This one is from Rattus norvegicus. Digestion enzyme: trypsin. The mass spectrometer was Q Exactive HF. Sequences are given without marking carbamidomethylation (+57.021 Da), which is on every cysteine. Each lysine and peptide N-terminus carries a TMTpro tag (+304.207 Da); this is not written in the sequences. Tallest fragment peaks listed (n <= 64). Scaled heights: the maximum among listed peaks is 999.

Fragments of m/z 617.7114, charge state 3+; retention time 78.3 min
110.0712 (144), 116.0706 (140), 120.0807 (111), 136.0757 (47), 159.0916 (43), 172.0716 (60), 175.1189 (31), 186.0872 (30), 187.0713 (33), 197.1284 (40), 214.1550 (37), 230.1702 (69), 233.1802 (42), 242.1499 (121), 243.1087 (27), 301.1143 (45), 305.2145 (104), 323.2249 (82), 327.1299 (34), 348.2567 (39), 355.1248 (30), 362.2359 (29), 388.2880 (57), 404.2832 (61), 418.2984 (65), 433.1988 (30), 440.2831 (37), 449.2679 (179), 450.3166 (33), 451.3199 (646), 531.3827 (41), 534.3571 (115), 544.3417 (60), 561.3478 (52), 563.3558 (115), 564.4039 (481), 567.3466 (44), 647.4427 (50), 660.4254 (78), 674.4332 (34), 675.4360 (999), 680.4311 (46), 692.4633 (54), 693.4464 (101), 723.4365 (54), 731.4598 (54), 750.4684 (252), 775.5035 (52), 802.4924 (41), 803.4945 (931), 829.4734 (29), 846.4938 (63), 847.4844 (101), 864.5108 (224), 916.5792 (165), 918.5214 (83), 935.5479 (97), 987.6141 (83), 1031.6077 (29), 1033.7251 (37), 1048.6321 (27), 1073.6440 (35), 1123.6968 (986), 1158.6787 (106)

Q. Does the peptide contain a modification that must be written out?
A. None to report.

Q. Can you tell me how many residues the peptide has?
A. Peptide length = 12 residues.

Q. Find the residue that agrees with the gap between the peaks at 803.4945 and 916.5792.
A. It works out to 113.0847, which fits leucine or isoleucine (L/I) (residue mass 113.0841).

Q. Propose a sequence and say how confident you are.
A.
- GSIIQLANGELK: near certain

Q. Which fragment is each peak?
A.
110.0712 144 unassigned
116.0706 140 unassigned
120.0807 111 unassigned
136.0757 47 unassigned
159.0916 43 unassigned
172.0716 60 internal NG
175.1189 31 unassigned
186.0872 30 internal AN
187.0713 33 internal GE
197.1284 40 unassigned
214.1550 37 internal IQ-CO
230.1702 69 unassigned
233.1802 42 unassigned
242.1499 121 internal IQ
243.1087 27 internal ANG
301.1143 45 internal NGE
305.2145 104 whole tag
323.2249 82 unassigned
327.1299 34 unassigned
348.2567 39 unassigned
355.1248 30 unassigned
362.2359 29 b1
388.2880 57 unassigned
404.2832 61 unassigned
418.2984 65 unassigned
433.1988 30 unassigned
440.2831 37 unassigned
449.2679 179 b2
450.3166 33 unassigned
451.3199 646 y1
531.3827 41 unassigned
534.3571 115 a3
544.3417 60 b3-H2O
561.3478 52 unassigned
563.3558 115 unassigned
564.4039 481 y2
567.3466 44 unassigned
647.4427 50 a4
660.4254 78 unassigned
674.4332 34 unassigned
675.4360 999 b4
680.4311 46 unassigned
692.4633 54 unassigned
693.4464 101 y3
723.4365 54 unassigned
731.4598 54 unassigned
750.4684 252 y4
775.5035 52 a5
802.4924 41 unassigned
803.4945 931 b5
829.4734 29 unassigned
846.4938 63 y5-H2O
847.4844 101 y5-NH3
864.5108 224 y5
916.5792 165 b6
918.5214 83 y6-NH3
935.5479 97 y6
987.6141 83 b7
1031.6077 29 y7-NH3
1033.7251 37 unassigned
1048.6321 27 y7
1073.6440 35 unassigned
1123.6968 986 unassigned
1158.6787 106 b9